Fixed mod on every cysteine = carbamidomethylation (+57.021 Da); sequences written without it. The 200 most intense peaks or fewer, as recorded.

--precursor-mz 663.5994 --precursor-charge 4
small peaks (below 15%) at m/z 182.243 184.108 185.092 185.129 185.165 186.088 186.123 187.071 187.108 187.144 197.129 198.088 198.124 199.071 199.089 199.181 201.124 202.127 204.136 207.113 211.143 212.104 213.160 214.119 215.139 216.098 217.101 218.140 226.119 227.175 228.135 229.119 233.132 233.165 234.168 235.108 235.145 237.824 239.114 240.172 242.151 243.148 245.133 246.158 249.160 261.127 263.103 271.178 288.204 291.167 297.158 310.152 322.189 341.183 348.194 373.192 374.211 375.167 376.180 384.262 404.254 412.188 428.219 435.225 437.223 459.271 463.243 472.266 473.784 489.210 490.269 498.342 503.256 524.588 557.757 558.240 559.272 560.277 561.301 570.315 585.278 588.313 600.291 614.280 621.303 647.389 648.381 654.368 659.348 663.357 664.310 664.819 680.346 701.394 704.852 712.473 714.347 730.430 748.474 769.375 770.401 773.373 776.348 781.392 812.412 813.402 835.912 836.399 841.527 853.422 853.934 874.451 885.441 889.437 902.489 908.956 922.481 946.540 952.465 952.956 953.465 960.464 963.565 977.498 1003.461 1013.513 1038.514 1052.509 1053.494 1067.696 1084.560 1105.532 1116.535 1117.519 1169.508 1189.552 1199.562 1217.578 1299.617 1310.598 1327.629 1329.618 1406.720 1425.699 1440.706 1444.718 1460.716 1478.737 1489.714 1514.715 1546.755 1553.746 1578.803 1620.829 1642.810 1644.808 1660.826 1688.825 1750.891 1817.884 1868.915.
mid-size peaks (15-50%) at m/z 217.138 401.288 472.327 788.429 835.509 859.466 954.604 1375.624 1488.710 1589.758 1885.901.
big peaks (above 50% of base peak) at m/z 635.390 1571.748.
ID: MIQWQDLHHGELTVQSLYALLR (confidence 99%)
Chemical formula: C120H187N33O33S | Monoisotopic mass: 2650.3690 Da | Backbone bonds with an ion: 15 of 21 | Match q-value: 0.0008 | Protein: Protein ElaA (HWQ14_12165, A0A7H8UEP2) | Position in protein: 1-22 | Protein's organism: Enterobacter cloacae | Order not fixed by the main ion series: M1-I2, Q5-H8, G10-E11, L21-R22
Assignments:
  185.13 AL internal
  187.07 GE internal
  187.14 LT-CO internal
  197.13 LT-H2O internal
  198.09 QS-H2O internal
  199.18 LL-CO internal
  201.12 TV internal
  202.13 TV internal iso1
  207.11 YA-CO internal
  215.14 LT internal
  216.10 QS internal
  217.10 QS internal iso1
  217.14 a2
  218.14 a2 iso1
  227.18 LL internal
  228.14 VQ internal
  229.12 DL internal
  235.11 YA internal
  242.15 IQ internal
  245.13 b2
  271.18 y2-NH3
  288.20 y2
  348.19 LYA internal
  373.19 b3
  384.26 y3-NH3
  401.29 y3
  435.23 SLYA internal
  472.33 y4
  559.27 b4
  635.39 y5
  659.35 prec-NH3++++
  748.47 y6
  835.51 y7
  835.91 b14-H2O++
  836.40 b14-NH3++
  946.54 y8-NH3
  952.47 b16++
  963.57 y8
  1052.51 b8
  1189.55 b9
  1375.62 b11
  1460.72 a12
  1488.71 b12
  1489.71 b12 iso1
  1571.75 b13-H2O
  1589.76 b13
  1660.83 a14
  1688.83 b14
  1885.90 b16-H2O

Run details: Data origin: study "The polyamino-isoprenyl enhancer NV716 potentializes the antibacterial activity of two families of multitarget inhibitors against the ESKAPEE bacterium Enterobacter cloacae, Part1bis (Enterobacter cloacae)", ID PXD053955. Sample organism: Enterobacter cloacae. Recorded for this sample: strain: ATCC 23355; material: cell lysate; extract: streptavidin enrichment of click-labelled proteins. For digestion, trypsin was used. Acquired on Q Exactive Plus. Where isotope peaks gave a fragment's charge, it was converted to its singly charged m/z.